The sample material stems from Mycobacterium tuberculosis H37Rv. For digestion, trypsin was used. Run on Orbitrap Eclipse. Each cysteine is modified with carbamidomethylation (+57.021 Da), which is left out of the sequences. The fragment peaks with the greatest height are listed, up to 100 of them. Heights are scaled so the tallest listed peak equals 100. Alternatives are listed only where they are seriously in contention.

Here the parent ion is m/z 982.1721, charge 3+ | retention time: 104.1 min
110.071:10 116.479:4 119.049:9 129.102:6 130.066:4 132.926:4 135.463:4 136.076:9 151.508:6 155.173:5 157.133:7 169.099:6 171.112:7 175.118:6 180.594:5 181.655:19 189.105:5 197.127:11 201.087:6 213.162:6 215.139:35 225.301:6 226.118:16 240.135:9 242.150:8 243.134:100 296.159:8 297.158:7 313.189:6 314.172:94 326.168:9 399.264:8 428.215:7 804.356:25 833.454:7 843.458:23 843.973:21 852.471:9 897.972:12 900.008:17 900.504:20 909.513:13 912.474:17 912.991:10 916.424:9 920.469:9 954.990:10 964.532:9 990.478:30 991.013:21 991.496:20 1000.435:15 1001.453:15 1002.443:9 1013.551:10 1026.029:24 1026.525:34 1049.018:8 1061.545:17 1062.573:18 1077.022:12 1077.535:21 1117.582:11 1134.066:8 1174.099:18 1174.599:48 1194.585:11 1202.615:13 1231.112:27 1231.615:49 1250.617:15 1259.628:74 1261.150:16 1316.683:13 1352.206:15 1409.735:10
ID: LEALGGGPQAAGVIRPPEAGIWHGEDFSI (90%)
Modifications: none
Precursor error: +2.2 ppm
Share of listed intensity explained: 55%
Backbone bonds with an ion: 10 of 28
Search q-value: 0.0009
Protein match: Serine acetyltransferase (cysE, P95231)
Protein's organism: Mycobacterium tuberculosis
Annotation:
110.071 → immonium H
171.112 → internal LG
201.087 → internal EA
213.162 → internal VI
215.139 → a(2)
226.118 → internal PQ
242.150 → internal ALG
243.134 → b(2)
296.159 → b(3)-H2O
297.158 → internal PQA
314.172 → b(3)
804.356 → y(7)
912.474 → y(16)++
912.991 → b(20)-NH3++
1026.029 → y(19)++
1026.525 → y(19)++ iso1
1061.545 → y(20)++
1062.573 → b(22)-NH3++
1174.099 → y(22)++
1174.599 → y(22)++ iso1
1202.615 → y(23)++
1231.112 → y(24)++
1231.615 → y(24)++ iso1
1250.617 → y(25)-H2O++
1259.628 → y(25)++